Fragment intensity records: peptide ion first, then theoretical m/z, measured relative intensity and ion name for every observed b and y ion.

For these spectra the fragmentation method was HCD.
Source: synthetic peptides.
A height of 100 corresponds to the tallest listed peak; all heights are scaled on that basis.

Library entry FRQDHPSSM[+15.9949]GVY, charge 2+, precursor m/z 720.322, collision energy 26
(182.081, 5) [y1+]
(281.150, 3) [y2+]
(432.235, 2) [b3+]
(434.707, 2) [b7++]
(478.223, 4) [b8++]
(547.262, 21) [b4+]
(551.740, 15) [b9++]
(572.238, 4) [y5+]
(580.251, 47) [b10++]
(629.785, 100) [b11++]
(684.321, 76) [b5+]
(756.323, 38) [y7+]
(781.374, 2) [b6+]
(868.406, 7) [b7+]
(893.382, 5) [y8+]
(955.438, 5) [b8+]
(1102.474, 3) [b9+]
(1136.468, 3) [y10+]
(1159.495, 2) [b10+]

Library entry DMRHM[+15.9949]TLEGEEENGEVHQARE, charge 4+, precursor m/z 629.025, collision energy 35
(148.060, 100) [y1+]
(320.662, 30) [y5++]
(344.139, 30) [b5++]
(370.196, 16) [y6++]
(375.199, 29) [y3+]
(394.663, 60) [b6++]
(403.176, 9) [b3+]
(451.205, 9) [b7++]
(463.228, 19) [y8++]
(503.257, 77) [y4+]
(515.726, 13) [b8++]
(520.249, 9) [y9++]
(540.235, 19) [b4+]
(544.237, 10) [b9++]
(608.758, 15) [b10++]
(640.316, 96) [y5+]
(673.279, 12) [b11++]
(739.385, 41) [y6+]
(742.324, 13) [y13++]
(806.845, 11) [y14++]
(925.449, 24) [y8+]
(1039.492, 18) [y9+]

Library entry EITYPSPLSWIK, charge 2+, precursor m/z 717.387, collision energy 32
(147.113, 3) [y1+]
(243.134, 16) [b2+]
(260.197, 2) [y2+]
(344.182, 16) [b3+]
(372.226, 4) [y6++]
(415.742, 1) [y7++]
(446.276, 6) [y3+]
(464.269, 14) [y8++]
(507.245, 1) [b4+]
(533.308, 8) [y4+]
(545.800, 3) [y9++]
(646.392, 1) [y5+]
(743.445, 26) [y6+]
(830.477, 11) [y7+]
(927.530, 100) [y8+]
(1090.593, 14) [y9+]
(1191.641, 17) [y10+]

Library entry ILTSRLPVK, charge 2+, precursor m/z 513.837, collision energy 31
(147.113, 22) [y1+]
(227.175, 20) [b2+]
(246.181, 2) [y2+]
(328.223, 2) [b3+]
(342.724, 2) [b6++]
(343.234, 6) [y3+]
(391.250, 2) [b7++]
(400.753, 8) [y7++]
(456.318, 2) [y4+]
(457.295, 18) [y8++]
(571.356, 7) [b5+]
(612.419, 2) [y5+]
(684.440, 11) [b6+]
(699.451, 13) [y6+]
(800.499, 100) [y7+]
(880.561, 23) [b8+]
(913.583, 29) [y8+]

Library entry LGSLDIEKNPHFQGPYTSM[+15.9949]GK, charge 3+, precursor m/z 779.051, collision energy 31
(147.113, 26) [y1+]
(171.113, 47) [b2+]
(204.134, 37) [y2+]
(258.145, 100) [b3+]
(351.170, 15) [y3+]
(371.229, 8) [b4+]
(400.186, 7) [y7++]
(438.202, 27) [y4+]
(486.256, 61) [b5+]
(539.249, 19) [y5+]
(566.261, 5) [y10++]
(599.340, 5) [b6+]
(602.820, 35) [b11++]
(634.790, 28) [y11++]
(676.354, 21) [b12++]
(683.316, 47) [y12++]
(768.894, 18) [b14++]
(799.365, 28) [y7+]
(804.385, 33) [y14++]
(856.387, 57) [y8+]
(868.907, 43) [y15++]
(898.952, 14) [b16++]
(925.449, 52) [y16++]
(949.476, 6) [b17++]
(970.520, 20) [b9+]
(982.962, 63) [y17++]
(984.445, 30) [y9+]
(1039.504, 18) [y18++]
(1111.531, 18) [y20++]
(1131.514, 35) [y10+]
(1268.573, 9) [y11+]
(1365.626, 24) [y12+]

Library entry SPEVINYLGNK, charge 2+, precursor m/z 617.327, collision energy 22
(147.113, 35) [y1+]
(185.092, 38) [b2+]
(261.156, 14) [y2+]
(314.135, 61) [b3+]
(318.177, 39) [y3+]
(413.203, 73) [b4+]
(431.261, 20) [y4+]
(525.285, 32) [y9++]
(526.287, 40) [b5+]
(573.811, 96) [y10++]
(594.325, 23) [y5+]
(708.367, 74) [y6+]
(803.393, 21) [b7+]
(821.452, 100) [y7+]
(920.520, 70) [y8+]
(1049.563, 43) [y9+]
(1087.542, 75) [b10+]

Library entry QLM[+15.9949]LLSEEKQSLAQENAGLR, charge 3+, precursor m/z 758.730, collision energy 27
(175.119, 7) [y1+]
(242.150, 11) [b2+]
(345.224, 9) [y3+]
(389.185, 12) [b3+]
(394.206, 3) [y7++]
(416.262, 6) [y4+]
(429.725, 2) [y8++]
(502.269, 8) [b4+]
(530.305, 16) [y5+]
(544.786, 2) [b9++]
(615.353, 5) [b5+]
(652.332, 2) [b11++]
(657.860, 14) [y12++]
(659.347, 26) [y6+]
(722.381, 13) [y13++]
(786.902, 12) [y14++]
(787.406, 54) [y7+]
(830.418, 100) [y15++]
(831.428, 5) [b7+]
(858.443, 74) [y8+]
(886.961, 54) [y16++]
(943.503, 37) [y17++]
(960.471, 2) [b8+]
(971.527, 19) [y9+]
(1017.020, 48) [y18++]
(1058.559, 38) [y10+]
(1186.617, 21) [y11+]
(1314.712, 3) [y12+]

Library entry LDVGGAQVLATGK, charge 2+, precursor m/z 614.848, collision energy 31
(147.113, 21) [y1+]
(204.134, 18) [y2+]
(229.118, 64) [b2+]
(305.182, 24) [y3+]
(328.187, 9) [b3+]
(376.219, 29) [y4+]
(385.208, 4) [b4+]
(451.259, 3) [y10++]
(489.303, 23) [y5+]
(500.793, 21) [y11++]
(513.267, 5) [b6+]
(588.372, 21) [y6+]
(716.430, 18) [y7+]
(740.394, 5) [b8+]
(787.467, 10) [y8+]
(844.489, 31) [y9+]
(901.510, 100) [y10+]
(1000.579, 27) [y11+]
(1115.605, 13) [y12+]

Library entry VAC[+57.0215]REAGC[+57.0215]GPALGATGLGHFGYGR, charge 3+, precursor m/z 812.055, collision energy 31
(171.113, 9) [b2+]
(175.119, 13) [y1+]
(232.140, 13) [y2+]
(368.680, 18) [y6++]
(395.204, 8) [y3+]
(397.191, 14) [y7++]
(452.225, 33) [y4+]
(453.733, 6) [y8++]
(481.203, 28) [b9++]
(482.243, 22) [y9++]
(487.245, 6) [b4+]
(529.729, 30) [b10++]
(532.767, 23) [y10++]
(565.247, 32) [b11++]
(568.286, 8) [y11++]
(596.797, 19) [y12++]
(599.294, 45) [y5+]
(616.287, 8) [b5+]
(621.790, 9) [b12++]
(650.300, 15) [b13++]
(653.339, 13) [y13++]
(685.819, 4) [b14++]
(687.324, 14) [b6+]
(736.343, 25) [b15++]
(736.353, 25) [y6+]
(744.346, 11) [b7+]
(764.853, 4) [b16++]
(765.894, 5) [y16++]
(793.374, 69) [y7+]
(874.420, 4) [y18++]
(904.376, 20) [b8+]
(906.458, 17) [y8+]
(918.436, 10) [b19++]
(961.398, 73) [b9+]
(963.480, 59) [y9+]
(1020.481, 5) [b21++]
(1052.511, 3) [y21++]
(1064.527, 52) [y10+]
(1129.488, 51) [b11+]
(1132.526, 6) [y22++]
(1135.564, 26) [y11+]
(1168.045, 3) [y23++]
(1192.586, 100) [y12+]
(1242.572, 14) [b12+]
(1299.593, 12) [b13+]
(1305.670, 17) [y13+]
(1370.630, 10) [b14+]
(1376.707, 7) [y14+]
(1471.678, 3) [b15+]
(1473.760, 3) [y15+]
(1528.699, 5) [b16+]
(1641.784, 3) [b17+]
(1698.805, 3) [b18+]